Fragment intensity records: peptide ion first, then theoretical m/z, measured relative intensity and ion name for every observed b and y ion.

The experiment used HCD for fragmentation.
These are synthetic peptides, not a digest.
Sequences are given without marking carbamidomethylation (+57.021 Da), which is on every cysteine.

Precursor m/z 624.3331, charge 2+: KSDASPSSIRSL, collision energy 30
132.102=106 [y1]
216.134=1481 [b2]
219.134=257 [y2]
331.161=2122 [b3]
375.235=461 [y3]
380.222=279 [y7^2+]
402.198=1207 [b4]
423.738=112 [y8^2+]
488.319=250 [y4]
489.230=2690 [b5]
515.270=807 [b10^2+]
558.786=687 [b11^2+]
560.286=93 [y11^2+]
575.351=446 [y5]
586.283=138 [b6]
662.383=678 [y6]
673.315=112 [b7]
759.436=10000 [y7]
846.468=4087 [y8]
873.431=243 [b9]
917.505=3098 [y9]
1032.532=2898 [y10]
1119.564=6064 [y11]

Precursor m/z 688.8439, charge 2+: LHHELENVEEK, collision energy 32
147.113=1381 [y1]
251.150=10000 [b2]
276.155=2065 [y2]
380.193=384 [b6^2+]
388.209=2141 [b3]
405.198=878 [y3]
437.214=745 [b7^2+]
486.749=506 [b8^2+]
504.266=443 [y4]
517.252=867 [b4]
551.270=294 [b9^2+]
563.772=6221 [y9^2+]
615.791=134 [b10^2+]
618.309=1085 [y5]
630.336=380 [b5]
632.302=3965 [y10^2+]
747.352=931 [y6]
759.378=566 [b6]
860.436=2461 [y7]
873.421=1049 [b7]
972.490=1182 [b8]
989.479=3413 [y8]
1101.532=802 [b9]
1126.537=7236 [y9]
1230.575=393 [b10]

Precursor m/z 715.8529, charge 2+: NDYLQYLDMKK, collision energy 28
147.113=1221 [y1]
230.077=5596 [b2]
275.208=1083 [y2]
393.140=10000 [b3]
406.248=1965 [y3]
463.244=208 [y7^2+]
506.225=1742 [b4]
519.786=566 [y8^2+]
521.275=2206 [y4]
601.318=3479 [y9^2+]
634.283=352 [b5]
634.359=1770 [y5]
642.800=32 [b10^2+]
658.831=1616 [y10^2+]
797.423=4841 [y6]
910.430=276 [b7]
925.481=5430 [y7]
1025.457=318 [b8]
1038.565=5298 [y8]
1156.498=87 [b9]
1201.629=2208 [y9]
1284.593=87 [b10]
1316.656=236 [y10]

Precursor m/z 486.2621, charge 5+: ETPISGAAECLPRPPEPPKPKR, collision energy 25
175.119=1191 [y1]
231.098=745 [b2]
328.150=354 [b3]
361.737=5400 [y6^2+]
433.595=7212 [y11^3+]
441.234=1281 [b4]
471.289=2085 [y12^3+]
523.311=729 [y9^2+]
524.633=7319 [y13^3+]
567.647=6992 [y14^3+]
585.288=2183 [b6]
591.326=10000 [y15^3+]
615.005=1343 [y16^3+]
634.012=1333 [y17^3+]
649.888=5894 [y11^2+]
656.325=1373 [b7]
663.023=1964 [y18^3+]
706.430=1833 [y12^2+]
786.446=1569 [y13^2+]
850.967=671 [y14^2+]

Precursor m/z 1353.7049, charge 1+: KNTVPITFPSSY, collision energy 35
182.081=231 [y1]
243.145=1854 [b2]
269.113=644 [y2]
344.193=1081 [b3]
356.145=478 [y3]
443.261=3132 [b4]
453.198=10000 [y4]
540.314=746 [b5]
600.266=3250 [y5]
653.398=1869 [b6]
701.314=309 [y6]
754.446=1069 [b7]
901.514=2859 [b8]
911.451=4729 [y8]
1010.519=122 [y9]
1172.631=176 [b11]

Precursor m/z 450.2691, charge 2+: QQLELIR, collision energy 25
175.119=3438 [y1]
257.124=1114 [b2]
288.203=4207 [y2]
322.211=1619 [y5^2+]
370.208=291 [b3]
386.240=83 [y6^2+]
401.287=7476 [y3]
530.330=7998 [y4]
643.414=10000 [y5]
771.472=668 [y6]